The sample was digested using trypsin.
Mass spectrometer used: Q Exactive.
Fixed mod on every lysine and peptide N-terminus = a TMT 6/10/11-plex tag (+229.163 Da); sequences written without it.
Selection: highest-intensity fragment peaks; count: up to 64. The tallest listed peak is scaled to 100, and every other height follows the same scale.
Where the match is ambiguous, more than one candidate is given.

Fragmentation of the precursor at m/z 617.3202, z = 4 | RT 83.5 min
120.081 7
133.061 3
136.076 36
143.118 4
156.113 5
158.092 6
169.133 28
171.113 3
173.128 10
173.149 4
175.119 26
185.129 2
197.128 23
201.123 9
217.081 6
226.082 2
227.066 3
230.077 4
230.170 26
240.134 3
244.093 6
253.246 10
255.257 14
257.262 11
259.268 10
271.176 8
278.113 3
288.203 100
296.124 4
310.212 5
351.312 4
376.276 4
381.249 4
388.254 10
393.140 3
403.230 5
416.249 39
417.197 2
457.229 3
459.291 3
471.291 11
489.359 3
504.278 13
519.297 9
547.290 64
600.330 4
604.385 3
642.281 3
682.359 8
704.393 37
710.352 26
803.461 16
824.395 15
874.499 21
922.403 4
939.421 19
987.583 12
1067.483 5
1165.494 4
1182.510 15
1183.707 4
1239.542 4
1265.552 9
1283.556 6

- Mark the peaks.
  y2: 288.203
b2: 547.290
b1: 416.249
y6: 704.393
immonium Y: 136.076
int(PV-CO): 169.133
b3: 710.352
y1: 175.119
intact tag: 230.170
int(PV): 197.128
y8: 874.499
b5: 939.421
y7: 803.461
b4: 824.395
b7: 1182.510
y4: 504.278
y9: 987.583
int(SL-CO): 173.128
a1: 388.254
b8-H2O: 1265.552
int(SL): 201.123
a2: 519.297
y2-NH3: 271.176
a3: 682.359
int(DT): 217.081
y1-NH3: 158.092
b8: 1283.556
int(DQ): 244.093
int(PVI): 310.212
b6: 1067.483
y3: 403.230
int(PVIA): 381.249
int(ND): 230.077
int(AV-CO): 143.118
y11: 1183.707
b5-NH3: 922.403
y5-NH3: 600.330
int(AV): 171.113
int(YN): 278.113
int(YND): 393.140
int(SLTD): 417.197
int(IA): 185.129

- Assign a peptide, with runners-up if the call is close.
  WMYNDQDTPVIAVSLTDIR (99%)

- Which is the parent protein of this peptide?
  Legumin A2 (LEGA2, P15838, Pisum sativum), residues 151 to 169; number of other genes with the same peptide: 4.

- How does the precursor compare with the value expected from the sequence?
  Theory gives m/z 617.3189; the error is then +2.2 ppm.

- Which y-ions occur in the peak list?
  y1, y2, y3, y4, y6, y7, y8, y9 and y11.